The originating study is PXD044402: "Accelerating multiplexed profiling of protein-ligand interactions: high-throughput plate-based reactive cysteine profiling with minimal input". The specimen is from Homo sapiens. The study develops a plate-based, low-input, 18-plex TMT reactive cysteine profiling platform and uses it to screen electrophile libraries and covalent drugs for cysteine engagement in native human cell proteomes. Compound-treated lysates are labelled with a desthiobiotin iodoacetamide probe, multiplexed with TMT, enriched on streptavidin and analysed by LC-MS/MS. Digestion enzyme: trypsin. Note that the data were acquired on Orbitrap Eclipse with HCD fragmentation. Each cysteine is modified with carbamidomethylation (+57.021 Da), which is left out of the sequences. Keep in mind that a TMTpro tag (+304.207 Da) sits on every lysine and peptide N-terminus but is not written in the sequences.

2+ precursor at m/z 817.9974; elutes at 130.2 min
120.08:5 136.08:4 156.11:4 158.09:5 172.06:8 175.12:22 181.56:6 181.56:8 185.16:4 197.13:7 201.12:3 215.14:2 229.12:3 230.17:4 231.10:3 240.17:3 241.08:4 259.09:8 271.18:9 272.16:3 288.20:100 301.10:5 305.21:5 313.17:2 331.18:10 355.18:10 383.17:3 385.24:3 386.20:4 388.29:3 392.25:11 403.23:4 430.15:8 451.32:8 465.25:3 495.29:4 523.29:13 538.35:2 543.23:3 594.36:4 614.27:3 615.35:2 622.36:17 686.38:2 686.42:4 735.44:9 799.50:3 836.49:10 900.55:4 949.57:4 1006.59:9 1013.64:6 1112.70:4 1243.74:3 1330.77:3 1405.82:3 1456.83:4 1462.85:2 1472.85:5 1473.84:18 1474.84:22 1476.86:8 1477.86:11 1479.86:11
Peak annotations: y1 +R at 175.12 | y2 +L at 288.20 | y3 +D at 403.23 | y6 +GLI at 686.42 | y7 +L at 799.50 | y8 +T at 900.55 | y9 +L at 1013.64 | y10 +V at 1112.70 | y11 +M at 1243.74 | b1 +S at 392.25 | b2 +M at 523.29 | b3 +V at 622.36 | b4 +L at 735.44 | b5 +T at 836.49 | b6 +L at 949.57 | b7 +G at 1006.59 | y1-NH3 at 158.09 | y2-NH3 at 271.18 | y3-NH3 at 386.20 | a2 at 495.29 | a3 at 594.36 | internal LT-H2O at 197.13 | internal ID-CO at 201.12 | internal LT at 215.14 | internal ID at 229.12 | internal TLG at 272.16 | internal LTLG at 385.24 | cleaved tag at 305.21
Putative IDs:
  SMVLTLGLIDLR - 0.99
Modified residues: only the fixed ones
Molecular formula: C67[13C]7H132N16[15N]2O20S
Mass error: +2.5 ppm
Explained intensity: 56%
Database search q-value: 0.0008
From protein: ATP synthase mitochondrial F1 complex assembly factor 2 (ATPAF2, Q8N5M1)
Residues whose order the peaks leave open: none